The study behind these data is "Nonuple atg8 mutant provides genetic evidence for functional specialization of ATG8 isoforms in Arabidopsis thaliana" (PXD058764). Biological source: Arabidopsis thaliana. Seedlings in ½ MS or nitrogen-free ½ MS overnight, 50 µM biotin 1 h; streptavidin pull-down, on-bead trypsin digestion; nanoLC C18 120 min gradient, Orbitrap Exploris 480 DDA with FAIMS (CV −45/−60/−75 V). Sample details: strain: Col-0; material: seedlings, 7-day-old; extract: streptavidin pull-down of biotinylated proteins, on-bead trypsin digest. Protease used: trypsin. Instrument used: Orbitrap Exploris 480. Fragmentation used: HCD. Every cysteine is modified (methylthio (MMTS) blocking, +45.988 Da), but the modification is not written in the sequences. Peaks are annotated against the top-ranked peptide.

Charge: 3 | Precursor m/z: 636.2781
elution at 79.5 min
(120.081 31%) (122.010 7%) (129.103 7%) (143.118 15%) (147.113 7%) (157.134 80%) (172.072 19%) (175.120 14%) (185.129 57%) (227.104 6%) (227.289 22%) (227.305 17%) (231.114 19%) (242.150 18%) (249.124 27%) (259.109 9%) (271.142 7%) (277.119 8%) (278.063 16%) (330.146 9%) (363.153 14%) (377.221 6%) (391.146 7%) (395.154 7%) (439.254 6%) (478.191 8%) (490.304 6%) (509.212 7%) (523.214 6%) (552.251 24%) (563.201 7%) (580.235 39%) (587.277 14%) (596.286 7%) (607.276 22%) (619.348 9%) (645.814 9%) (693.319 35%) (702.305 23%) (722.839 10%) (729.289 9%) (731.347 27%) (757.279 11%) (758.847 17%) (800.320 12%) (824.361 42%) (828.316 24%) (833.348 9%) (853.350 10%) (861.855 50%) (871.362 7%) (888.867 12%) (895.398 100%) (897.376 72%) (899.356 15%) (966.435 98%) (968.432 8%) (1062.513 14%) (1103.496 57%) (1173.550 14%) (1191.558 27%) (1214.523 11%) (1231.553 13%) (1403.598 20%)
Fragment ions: y1 +R 175.12, y3 +AC 395.15, y4 +Q 523.21, y5 +G 580.24, y6 +L 693.32, y7 +M 824.36, y8 +A 895.40, y9 +A 966.44, y10 +H 1103.50, y10++ 552.25, y11 +Q 1231.55, y13 +GD 1403.60, y13++ 702.31, y14++ +L 758.85, y15++ +C 833.35, y16++ +G 861.86, y17++ +A 897.38, b2 +IA 185.13, b3 +G 242.15, b4 +C 391.15, b12 1214.52, y16-NH3++ 853.35, y17-NH3++ 888.87, a2 157.13, a4 363.15, int AGC 278.06
Assignment: IAGCLGDQHAAMLGQACR (confidence 99%)
Theoretical neutral mass: 1905.8140 Da
Error: -0.8 ppm
Share of listed intensity explained: 63%
Bonds covered: 15 of 17
Precursor neutral mass: 1905.812 Da
Order not shown by the fragments: G6-D7, A16-C17